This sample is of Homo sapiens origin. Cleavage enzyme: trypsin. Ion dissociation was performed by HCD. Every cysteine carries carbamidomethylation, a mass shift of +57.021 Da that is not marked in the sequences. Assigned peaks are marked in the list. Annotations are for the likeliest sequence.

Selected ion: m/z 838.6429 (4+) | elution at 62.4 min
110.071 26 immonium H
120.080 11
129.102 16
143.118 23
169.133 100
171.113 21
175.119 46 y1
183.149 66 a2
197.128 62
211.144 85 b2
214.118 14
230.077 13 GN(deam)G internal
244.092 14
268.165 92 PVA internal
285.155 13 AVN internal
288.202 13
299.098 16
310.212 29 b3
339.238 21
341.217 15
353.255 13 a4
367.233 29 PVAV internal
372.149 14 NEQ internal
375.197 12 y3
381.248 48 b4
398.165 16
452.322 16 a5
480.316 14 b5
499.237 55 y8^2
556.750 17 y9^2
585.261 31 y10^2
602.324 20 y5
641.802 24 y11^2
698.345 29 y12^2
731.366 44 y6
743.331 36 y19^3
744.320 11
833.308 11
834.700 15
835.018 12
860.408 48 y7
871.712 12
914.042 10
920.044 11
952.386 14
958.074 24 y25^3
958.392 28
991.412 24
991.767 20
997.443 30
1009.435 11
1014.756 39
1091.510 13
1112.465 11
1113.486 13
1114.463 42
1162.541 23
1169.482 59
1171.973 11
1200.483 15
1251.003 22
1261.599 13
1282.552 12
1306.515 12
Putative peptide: LPVAVNEQTGN(deam)GERDEMDLLGDHEENLAER
Probability correct: 65%
Alternative assignments: LPVAVNEQTGNGERDEMDLLGDHEENLAER isolated at M+1 (prob. 15%); LPVAVN(deam)EQTGNGERDEMDLLGDHEENLAER (prob. 10%); LPVAVNEQ(deam)TGNGERDEMDLLGDHEENLAER (prob. 10%)
Source protein: Protein PAT1 homolog 1 (PATL1, Q86TB9); Location: 60-89